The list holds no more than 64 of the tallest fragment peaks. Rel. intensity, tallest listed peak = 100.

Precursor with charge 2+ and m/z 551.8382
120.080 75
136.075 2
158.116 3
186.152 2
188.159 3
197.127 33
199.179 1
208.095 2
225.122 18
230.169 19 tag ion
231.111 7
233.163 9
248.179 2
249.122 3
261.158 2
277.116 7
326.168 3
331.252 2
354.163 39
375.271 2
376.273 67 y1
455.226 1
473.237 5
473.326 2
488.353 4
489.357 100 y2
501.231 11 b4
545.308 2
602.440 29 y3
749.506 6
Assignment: (ac)-MLVDLIK(tmt)
Match probability: 0.95
Modifications: acetylation on the N-terminus and a TMT 6/10/11-plex tag on K7
Precursor mass error: -4.7 ppm
Explained intensity: 49%
Backbone bonds with an ion: 3 of 6
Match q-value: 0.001
Protein match: RCG51249 (rCG_51249, A6IYI4)
Residues: 1-7
Order not shown by the fragments: M1-D4

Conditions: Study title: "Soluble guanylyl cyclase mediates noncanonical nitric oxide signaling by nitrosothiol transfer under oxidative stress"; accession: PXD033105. Species listed for the study: Mus musculus and Rattus norvegicus. The protein sample was treated with trypsin for digestion. The instrument was Q Exactive HF.